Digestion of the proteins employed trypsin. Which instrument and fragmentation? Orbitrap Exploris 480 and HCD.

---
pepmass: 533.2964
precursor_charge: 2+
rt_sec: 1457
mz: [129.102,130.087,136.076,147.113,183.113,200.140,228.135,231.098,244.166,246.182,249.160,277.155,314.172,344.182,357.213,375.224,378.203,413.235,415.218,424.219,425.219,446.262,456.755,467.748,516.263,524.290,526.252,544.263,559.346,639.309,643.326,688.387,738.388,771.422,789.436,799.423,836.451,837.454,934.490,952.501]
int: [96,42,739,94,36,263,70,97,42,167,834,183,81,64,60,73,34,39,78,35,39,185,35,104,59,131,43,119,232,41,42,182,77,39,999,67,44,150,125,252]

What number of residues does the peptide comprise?
Number of residues: 9.

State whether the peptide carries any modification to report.
Modifications to report: none.

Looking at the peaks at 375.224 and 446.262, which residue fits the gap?
The spacing of 71.038 matches alanine (A), whose residue mass is 71.037.

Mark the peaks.
147.113 -> y1+ +K; 246.182 -> y2+ +V; 375.224 -> y3+ +E; 446.262 -> y4+ +A; 559.346 -> y5+ +I; 688.387 -> y6+ +E; 789.436 -> y7+ +T; 952.501 -> y8+ +Y; 277.155 -> b2+ +LY; 378.203 -> b3+ +T; 129.102 -> y1-H2O+; 130.087 -> y1-NH3+; 357.213 -> y3-H2O+; 771.422 -> y7-H2O+; 934.490 -> y8-H2O+; 467.748 -> y8-H2O++; 249.160 -> a2+; 524.290 -> prec-H2O++; 231.098 -> int TE; 314.172 -> int EIA; 344.182 -> int TEI; 415.218 -> int TEIA; 136.076 -> immonium Y

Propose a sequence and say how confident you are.
- LYTEIAEVK (prob. 99%)

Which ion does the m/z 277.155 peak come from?
The identity of the m/z 277.155 peak is b2+: the first 2 residues (LY), charge 1+.